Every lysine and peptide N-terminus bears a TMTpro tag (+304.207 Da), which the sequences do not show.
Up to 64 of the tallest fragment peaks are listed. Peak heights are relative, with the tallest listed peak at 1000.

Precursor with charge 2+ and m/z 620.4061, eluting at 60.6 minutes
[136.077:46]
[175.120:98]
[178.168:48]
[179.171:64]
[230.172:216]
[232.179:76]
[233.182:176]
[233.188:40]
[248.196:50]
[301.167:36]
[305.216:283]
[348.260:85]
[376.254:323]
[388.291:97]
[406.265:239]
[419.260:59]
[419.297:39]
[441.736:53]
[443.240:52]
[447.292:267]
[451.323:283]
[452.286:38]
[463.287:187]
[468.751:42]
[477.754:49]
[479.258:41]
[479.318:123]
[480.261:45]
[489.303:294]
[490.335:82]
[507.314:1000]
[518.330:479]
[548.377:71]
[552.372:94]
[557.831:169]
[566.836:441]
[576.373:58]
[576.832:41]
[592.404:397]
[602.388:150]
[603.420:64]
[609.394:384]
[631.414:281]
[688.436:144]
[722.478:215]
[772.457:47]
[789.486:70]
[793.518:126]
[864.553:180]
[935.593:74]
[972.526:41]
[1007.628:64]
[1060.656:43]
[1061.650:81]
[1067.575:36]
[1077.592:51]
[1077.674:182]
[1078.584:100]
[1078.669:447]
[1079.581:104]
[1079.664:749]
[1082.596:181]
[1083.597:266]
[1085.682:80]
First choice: AAALGTK
Est. probability: 0.99
Could also be: n/a
Formula: C43[13C]14H100N10[15N]4O15; Calculated monoisotopic mass: 1238.7844 Da; Precursor mass error: +10.7 ppm; Share of listed intensity explained: 33%; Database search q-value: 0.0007; From protein: Replication factor C subunit 1 (Rfc1, P35601); Residues: 459-465
Assigned peaks:
* 451.323 = y1
* 552.372 = y2
* 609.394 = y3
* 722.478 = y4
* 793.518 = y5
* 864.553 = y6
* 376.254 = b1
* 447.292 = b2
* 518.330 = b3
* 631.414 = b4
* 688.436 = b5
* 789.486 = b6
* 348.260 = a1
* 419.297 = a2
* 490.335 = a3
* 603.420 = a4
* 305.216 = cleaved tag

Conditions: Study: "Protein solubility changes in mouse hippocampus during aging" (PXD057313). Material from Mus musculus was analysed. The sample: run type: fraction series; material: hippocampus; fraction: 8. Digestion: trypsin. Instrument: Orbitrap Exploris 480, HCD.